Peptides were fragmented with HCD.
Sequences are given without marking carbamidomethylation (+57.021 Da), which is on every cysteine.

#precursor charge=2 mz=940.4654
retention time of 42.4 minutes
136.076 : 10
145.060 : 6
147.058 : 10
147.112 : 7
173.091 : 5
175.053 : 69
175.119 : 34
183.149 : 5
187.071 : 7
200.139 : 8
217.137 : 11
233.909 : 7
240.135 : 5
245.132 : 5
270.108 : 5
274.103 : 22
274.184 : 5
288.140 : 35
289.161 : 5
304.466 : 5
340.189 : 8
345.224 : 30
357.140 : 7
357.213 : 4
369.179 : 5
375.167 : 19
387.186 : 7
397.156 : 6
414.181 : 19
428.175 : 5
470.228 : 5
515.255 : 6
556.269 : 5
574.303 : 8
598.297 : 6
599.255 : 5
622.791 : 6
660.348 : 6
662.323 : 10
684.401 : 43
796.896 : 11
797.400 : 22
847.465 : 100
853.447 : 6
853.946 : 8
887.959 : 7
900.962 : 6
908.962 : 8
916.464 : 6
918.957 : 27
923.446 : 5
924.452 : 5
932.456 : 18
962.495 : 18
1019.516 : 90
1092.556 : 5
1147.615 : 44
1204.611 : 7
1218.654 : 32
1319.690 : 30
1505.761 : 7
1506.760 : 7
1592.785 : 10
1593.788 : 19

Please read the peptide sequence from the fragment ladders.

The precursor m/z of 940.4654 at charge 2+ translates to a neutral mass of 1878.916 Da.

We read the y series from the C-terminus, starting from water plus a proton (19.018):
y1 175.119: +156.101 = R
y2 274.184: +99.065 = V
y3 345.224: +71.040 = A
y? 684.401: +339.177 = a gap that this step does not resolve
y? 847.465: +163.064 = Y
y? 962.495: +115.030 = D
y? 1019.516: +57.021 = G
y? 1147.615: +128.099 = K
y? 1218.654: +71.039 = A
y? 1319.690: +101.036 = T
y? 1505.761: +186.071 = possibly W, or A + D, or E + G
y? 1592.785: +87.024 = S
The last y ion falls 287.14 short of MH+, which corresponds to possibly M + R, or T + W

b ladder, starting at 1.007 for a proton, read from the N-terminus:
b? 175.053: +174.046 = possibly S + S
b? 288.140: +113.087 = L/I
b? 375.167: +87.027 = S

These steps get as far as [174.046]LS[186.071]TAKGDY[339.177]AVR, leaving the gaps open. Mass does not tell L from I, so L stands for either.

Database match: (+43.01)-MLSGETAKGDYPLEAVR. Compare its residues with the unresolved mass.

174.046 = (+43.01)-M (calculated 174.046)
186.071 = GE (calculated 186.064)
339.177 = PLE (calculated 339.179)
Whole peptide: calculated 1878.915 Da, measured 1878.916.

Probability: 99%
Fragment ions: y1 (175.119), y2 (274.184), y3 (345.224), y6 (684.401), y7 (847.465), y8 (962.495), y9 (1019.516), y10 (1147.615), y10(2+) (574.303), y11 (1218.654), y12 (1319.690), y12(2+) (660.348), y14 (1505.761), y15 (1592.785), y15(2+) (796.896), y16(2+) (853.447), b1 (175.053), b2 (288.140), b3 (375.167), b4-H2O (414.181), a1 (147.058), SG internal (145.060), TA internal (173.091), GE internal (187.071), AK internal (200.139), SGE internal (274.103), PLE internal (340.189), LSGE internal (387.186), imm(Y) (136.076), y16(2+) isotope (853.946), y14 isotope (1506.760), y15 isotope (1593.788)